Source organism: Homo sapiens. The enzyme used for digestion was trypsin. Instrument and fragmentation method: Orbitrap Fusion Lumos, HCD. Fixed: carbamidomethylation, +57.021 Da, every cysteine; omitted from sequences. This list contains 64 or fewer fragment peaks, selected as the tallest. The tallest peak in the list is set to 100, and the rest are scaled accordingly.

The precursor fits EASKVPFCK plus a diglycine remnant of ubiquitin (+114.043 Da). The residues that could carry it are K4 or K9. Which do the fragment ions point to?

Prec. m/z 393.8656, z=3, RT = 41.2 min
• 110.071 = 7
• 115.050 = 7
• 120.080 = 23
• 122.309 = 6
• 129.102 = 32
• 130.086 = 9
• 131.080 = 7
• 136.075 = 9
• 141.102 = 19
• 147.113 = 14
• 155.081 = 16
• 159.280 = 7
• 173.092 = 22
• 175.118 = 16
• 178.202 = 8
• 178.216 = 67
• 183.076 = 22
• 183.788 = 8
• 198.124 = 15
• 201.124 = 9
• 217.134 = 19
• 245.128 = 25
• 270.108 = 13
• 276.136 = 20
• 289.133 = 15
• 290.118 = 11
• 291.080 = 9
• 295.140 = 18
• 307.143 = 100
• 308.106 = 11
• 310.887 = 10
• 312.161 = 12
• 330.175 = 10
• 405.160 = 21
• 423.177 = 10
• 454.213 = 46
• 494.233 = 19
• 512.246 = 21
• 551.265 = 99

A modification at K4 accounts for y2 at 307.143, y3 at 454.213 and y4 at 551.265, whereas one at K9 does not. The modification is placed on K4, which gives EASK(gg)VPFCK.

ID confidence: confident
Assignments: 307.143 [y2], 551.265 [y4], 454.213 [y3], 129.102 [y1-H2O], 245.128 [int(PF)], 120.080 [immonium F], 173.092 [a2], 183.076 [b2-H2O], 512.246 [b4-H2O], 405.160 [int(PFC)], 276.136 [y4++], 217.134 [int(PF-CO)], 289.133 [y2-H2O], 147.113 [y1], 270.108 [b3-H2O], 308.106 [int(FC)], 290.118 [y2-NH3], 330.175 [int(SK(gg))], 130.086 [y1-NH3]